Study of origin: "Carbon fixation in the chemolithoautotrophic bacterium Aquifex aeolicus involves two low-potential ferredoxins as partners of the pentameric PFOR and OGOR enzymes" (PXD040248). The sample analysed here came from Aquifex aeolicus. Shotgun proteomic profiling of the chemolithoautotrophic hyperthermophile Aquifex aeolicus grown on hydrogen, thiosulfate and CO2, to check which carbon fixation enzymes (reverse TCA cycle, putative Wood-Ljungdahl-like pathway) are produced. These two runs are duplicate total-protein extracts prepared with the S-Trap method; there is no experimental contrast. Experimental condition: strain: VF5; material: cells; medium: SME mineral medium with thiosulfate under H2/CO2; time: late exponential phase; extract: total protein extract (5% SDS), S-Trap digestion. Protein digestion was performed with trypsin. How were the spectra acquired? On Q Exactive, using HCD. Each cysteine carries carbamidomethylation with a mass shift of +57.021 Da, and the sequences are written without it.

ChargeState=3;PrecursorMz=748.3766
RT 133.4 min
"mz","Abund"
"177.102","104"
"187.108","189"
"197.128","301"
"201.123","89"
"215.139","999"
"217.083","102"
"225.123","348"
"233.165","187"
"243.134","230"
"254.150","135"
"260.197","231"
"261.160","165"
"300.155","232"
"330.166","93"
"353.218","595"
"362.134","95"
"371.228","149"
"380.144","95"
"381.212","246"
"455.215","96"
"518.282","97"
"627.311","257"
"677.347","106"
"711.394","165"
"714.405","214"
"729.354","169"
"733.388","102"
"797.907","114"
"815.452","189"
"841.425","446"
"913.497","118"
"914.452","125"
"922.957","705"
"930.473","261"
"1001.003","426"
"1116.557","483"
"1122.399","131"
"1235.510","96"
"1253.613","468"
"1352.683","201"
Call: ELGVYSEIVHWDTPVEEIK
Certainty: 99%
Modifications: none; Molecular formula: C103H155N23O33; Error: -3.5 ppm; Intensity explained: 75%; Protein match: GMP synthase [glutamine-hydrolyzing] (guaA, O66601); Residues: 25-43; Taxon: Aquifex aeolicus; Order taken from the database: E1-L2, P14-V15, I18-K19
Peak annotations:
a2 215.139
y15^2 922.957
y9 1116.557
y10 1253.613
y14^2 841.425
y17^2 1001.003
b2-H2O 225.123
internal PV 197.128
y8 930.473
y10^2 627.311
b4-H2O 381.212
b3 300.155
y2 260.197
b2 243.134
y6 714.405
y11 1352.683
y7 815.452
y3-H2O 371.228
y13^2 797.907
internal SE 217.083
y12^2 733.388
y4 518.282
internal PVEE 455.215
internal YSE 380.144
internal YSE-H2O 362.134
internal SEI 330.166